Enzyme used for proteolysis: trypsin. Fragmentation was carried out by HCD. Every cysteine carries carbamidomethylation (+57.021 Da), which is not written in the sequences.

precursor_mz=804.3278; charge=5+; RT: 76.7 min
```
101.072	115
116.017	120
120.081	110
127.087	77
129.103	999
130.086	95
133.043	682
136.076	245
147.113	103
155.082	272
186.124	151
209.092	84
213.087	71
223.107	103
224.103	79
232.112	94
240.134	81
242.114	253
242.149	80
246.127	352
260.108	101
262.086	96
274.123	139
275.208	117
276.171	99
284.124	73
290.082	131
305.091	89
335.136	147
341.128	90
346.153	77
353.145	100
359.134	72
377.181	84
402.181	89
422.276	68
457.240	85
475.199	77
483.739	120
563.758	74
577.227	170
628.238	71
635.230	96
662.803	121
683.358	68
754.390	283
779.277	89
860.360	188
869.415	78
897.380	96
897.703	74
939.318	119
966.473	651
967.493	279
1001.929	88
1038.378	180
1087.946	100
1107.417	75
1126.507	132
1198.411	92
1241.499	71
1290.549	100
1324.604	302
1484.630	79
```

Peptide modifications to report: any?
No, there is none to report.

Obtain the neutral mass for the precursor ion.
4016.603 Da, obtained as 5 × (m/z − 1.00728).

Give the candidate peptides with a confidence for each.
GKCECGSCVCIQPGSYGDTCEKCPTCPDACTFKK (99%)

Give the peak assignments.
- y1, 147.113
- y2, 275.208
- y3, 422.276
- y5, 683.358
- y6, 754.390
- y7, 869.415
- y8, 966.473
- y8(2+), 483.739
- y9, 1126.507
- y9(2+), 563.758
- y11, 1324.604
- y11(2+), 662.803
- y12, 1484.630
- y16(2+), 1001.929
- y18(2+), 1087.946
- y21(2+), 1241.499
- y22(3+), 860.360
- b2, 186.124
- b3, 346.153
- b4, 475.199
- b5, 635.230
- b7, 779.277
- b8, 939.318
- b9, 1038.378
- b10, 1198.411
- y1-18, 129.103
- y1-17, 130.086
- int(PG-28), 127.087
- int(PG), 155.082
- int(PD), 213.087
- int(PGS-18), 224.103
- int(CV-28), 232.112
- int(PGS), 242.114
- int(IQ), 242.149
- int(CI-28), 246.127
- int(CV), 260.108
- int(TC), 262.086
- int(CI), 274.123
- int(FK), 276.171
- int(PDA), 284.124
- int(CE), 290.082
- int(CGS), 305.091
- int(CIQ), 402.181
- int(PGSYGD), 577.227
- imm Q, 101.072
- imm F, 120.081
- imm C(cam), 133.043
- imm Y, 136.076

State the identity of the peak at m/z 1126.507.
That peak, m/z 1126.507, is y9: the last 9 residues (CPDACTFKK), charge 1+.

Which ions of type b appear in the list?
b2, b3, b4, b5, b7, b8, b9 and b10.